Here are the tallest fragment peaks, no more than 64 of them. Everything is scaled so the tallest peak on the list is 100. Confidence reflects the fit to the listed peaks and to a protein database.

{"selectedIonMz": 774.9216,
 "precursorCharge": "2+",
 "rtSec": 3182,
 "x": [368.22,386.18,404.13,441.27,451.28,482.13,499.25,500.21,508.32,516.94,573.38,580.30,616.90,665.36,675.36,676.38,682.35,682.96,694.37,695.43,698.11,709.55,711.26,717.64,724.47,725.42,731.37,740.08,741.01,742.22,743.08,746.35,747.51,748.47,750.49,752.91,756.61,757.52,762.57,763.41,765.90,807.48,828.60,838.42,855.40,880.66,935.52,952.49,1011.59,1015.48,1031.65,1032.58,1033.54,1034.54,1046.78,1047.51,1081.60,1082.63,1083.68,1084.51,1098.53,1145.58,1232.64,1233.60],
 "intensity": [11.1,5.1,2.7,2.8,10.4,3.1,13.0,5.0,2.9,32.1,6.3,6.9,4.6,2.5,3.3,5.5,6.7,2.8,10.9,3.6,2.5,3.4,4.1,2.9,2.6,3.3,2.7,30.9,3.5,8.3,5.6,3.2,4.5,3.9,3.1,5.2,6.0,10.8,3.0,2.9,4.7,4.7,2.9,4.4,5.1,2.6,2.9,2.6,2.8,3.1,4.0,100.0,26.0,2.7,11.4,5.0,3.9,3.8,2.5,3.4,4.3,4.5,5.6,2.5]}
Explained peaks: b4-H2O (386.18), b4 (404.13), y1 (451.28), b5-H2O (499.25), y6²⁺ (516.94), y2 (580.30), y3-H2O (676.38), y9²⁺ (682.35), y3 (694.37), y3 isotope (695.43), b7 (742.22), y4 (807.48), b8-NH3 (838.42), b8 (855.40), y5 (935.52), b9-NH3 (952.49), y6 (1032.58), y6 isotope (1033.54), b10 (1098.53), y7 (1145.58), y8 (1232.64), y8 isotope (1233.60)
Match: NAMSLPQLNEK[+304.2071], 0.99
Modified residues: a TMTpro tag on K11; Elemental formula: C60[13C]7H114N16[15N]2O21S; Calculated monoisotopic mass: 1547.8302 Da; Mass error: -1.0 ppm; Cleavages seen: 9 of 10; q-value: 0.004; Protein's organism: Homo sapiens; Observed mass: 1547.829 Da

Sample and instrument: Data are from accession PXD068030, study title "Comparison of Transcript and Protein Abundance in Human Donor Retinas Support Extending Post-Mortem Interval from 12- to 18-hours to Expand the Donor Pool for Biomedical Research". The sample was taken from Homo sapiens. The protein sample was treated with trypsin for digestion. Spectra were acquired by CID fragmentation; the instrument was Orbitrap Eclipse. Fragment m/z values are accurate only to about 0.5.